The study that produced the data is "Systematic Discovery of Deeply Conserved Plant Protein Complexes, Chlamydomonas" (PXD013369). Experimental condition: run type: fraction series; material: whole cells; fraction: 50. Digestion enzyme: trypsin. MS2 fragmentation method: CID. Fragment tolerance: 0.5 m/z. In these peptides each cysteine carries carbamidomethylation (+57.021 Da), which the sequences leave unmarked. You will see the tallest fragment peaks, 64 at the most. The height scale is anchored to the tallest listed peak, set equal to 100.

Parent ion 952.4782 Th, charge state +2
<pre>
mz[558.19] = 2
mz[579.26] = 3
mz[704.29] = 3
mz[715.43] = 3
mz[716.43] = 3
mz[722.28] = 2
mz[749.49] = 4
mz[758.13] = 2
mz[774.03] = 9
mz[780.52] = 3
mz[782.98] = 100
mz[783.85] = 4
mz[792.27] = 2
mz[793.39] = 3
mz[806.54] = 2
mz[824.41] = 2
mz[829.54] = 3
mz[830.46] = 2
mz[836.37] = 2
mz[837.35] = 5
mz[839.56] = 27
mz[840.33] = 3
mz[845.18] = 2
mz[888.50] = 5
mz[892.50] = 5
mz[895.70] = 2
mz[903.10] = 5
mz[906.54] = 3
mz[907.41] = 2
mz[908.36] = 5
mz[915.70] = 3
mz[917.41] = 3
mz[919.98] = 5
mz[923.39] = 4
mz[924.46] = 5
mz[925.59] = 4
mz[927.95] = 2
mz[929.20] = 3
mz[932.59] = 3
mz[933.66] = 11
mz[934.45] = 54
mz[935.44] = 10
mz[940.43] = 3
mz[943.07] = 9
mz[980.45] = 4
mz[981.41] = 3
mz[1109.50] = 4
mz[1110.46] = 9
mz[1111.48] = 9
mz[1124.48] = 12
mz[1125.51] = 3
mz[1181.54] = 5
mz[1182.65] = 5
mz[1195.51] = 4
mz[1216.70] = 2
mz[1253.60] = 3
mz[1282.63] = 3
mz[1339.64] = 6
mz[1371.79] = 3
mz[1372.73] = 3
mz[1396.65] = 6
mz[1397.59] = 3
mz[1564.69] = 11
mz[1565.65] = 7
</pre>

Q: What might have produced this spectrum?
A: LLLPAGGSAGSGSSSSGSAGGAR
Estimated confidence: near certain, 99%

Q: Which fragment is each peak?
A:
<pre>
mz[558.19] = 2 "y7-NH3"
mz[579.26] = 3 "none"
mz[704.29] = 3 "none"
mz[715.43] = 3 "none"
mz[716.43] = 3 "none"
mz[722.28] = 2 "none"
mz[749.49] = 4 "none"
mz[758.13] = 2 "none"
mz[774.03] = 9 "y20-H2O++"
mz[780.52] = 3 "b9"
mz[782.98] = 100 "y20++"
mz[783.85] = 4 "none"
mz[792.27] = 2 "none"
mz[793.39] = 3 "none"
mz[806.54] = 2 "none"
mz[824.41] = 2 "none"
mz[829.54] = 3 "none"
mz[830.46] = 2 "none"
mz[836.37] = 2 "y10"
mz[837.35] = 5 "none"
mz[839.56] = 27 "y21++"
mz[840.33] = 3 "none"
mz[845.18] = 2 "none"
mz[888.50] = 5 "none"
mz[892.50] = 5 "none"
mz[895.70] = 2 "none"
mz[903.10] = 5 "none"
mz[906.54] = 3 "b11-H2O"
mz[907.41] = 2 "b11-H2O isotope"
mz[908.36] = 5 "none"
mz[915.70] = 3 "none"
mz[917.41] = 3 "none"
mz[919.98] = 5 "none"
mz[923.39] = 4 "y11"
mz[924.46] = 5 "b11"
mz[925.59] = 4 "b11 isotope"
mz[927.95] = 2 "none"
mz[929.20] = 3 "none"
mz[932.59] = 3 "none"
mz[933.66] = 11 "none"
mz[934.45] = 54 "none"
mz[935.44] = 10 "none"
mz[940.43] = 3 "none"
mz[943.07] = 9 "none"
mz[980.45] = 4 "y12"
mz[981.41] = 3 "none"
mz[1109.50] = 4 "none"
mz[1110.46] = 9 "none"
mz[1111.48] = 9 "none"
mz[1124.48] = 12 "y14"
mz[1125.51] = 3 "y14 isotope"
mz[1181.54] = 5 "none"
mz[1182.65] = 5 "none"
mz[1195.51] = 4 "y15"
mz[1216.70] = 2 "none"
mz[1253.60] = 3 "none"
mz[1282.63] = 3 "y16"
mz[1339.64] = 6 "y17"
mz[1371.79] = 3 "none"
mz[1372.73] = 3 "none"
mz[1396.65] = 6 "y18"
mz[1397.59] = 3 "y18 isotope"
mz[1564.69] = 11 "y20"
mz[1565.65] = 7 "y20 isotope"
</pre>

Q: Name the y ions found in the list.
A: y10, y11, y12, y14, y15, y16, y17, y18, y20 and y21.

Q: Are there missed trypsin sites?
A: None present.